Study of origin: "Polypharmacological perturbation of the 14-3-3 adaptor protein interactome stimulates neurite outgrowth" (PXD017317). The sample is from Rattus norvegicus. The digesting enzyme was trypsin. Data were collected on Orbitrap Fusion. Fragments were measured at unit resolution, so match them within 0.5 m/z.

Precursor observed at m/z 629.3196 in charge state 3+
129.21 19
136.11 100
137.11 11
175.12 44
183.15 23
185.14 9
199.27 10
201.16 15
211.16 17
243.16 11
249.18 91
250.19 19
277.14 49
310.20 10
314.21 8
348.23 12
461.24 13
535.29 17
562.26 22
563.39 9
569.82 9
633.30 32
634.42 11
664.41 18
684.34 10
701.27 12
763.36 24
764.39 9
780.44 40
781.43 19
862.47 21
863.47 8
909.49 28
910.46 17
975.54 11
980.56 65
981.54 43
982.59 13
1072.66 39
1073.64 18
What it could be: {"NQDSGQAIPLVVESC(cam)IR": 0.99}
PTMs: carbamidomethylation on C15; Elemental formula: C78H132N24O28S; Cleavages seen: 9 of 16; Organism: Rattus norvegicus; Neutral mass: 1884.937 Da; Order not shown by the fragments: N1-Q2, D3-A7, S14-I16
Fragment matches: y1 175.12, b2 243.16, y4 535.29, b11(2+) 562.26, y5 664.41, b7 701.27, y6 763.36, y6 13C 764.39, y7 862.47, y7 13C 863.47, y8 975.54, y9 1072.66, y9 13C 1073.64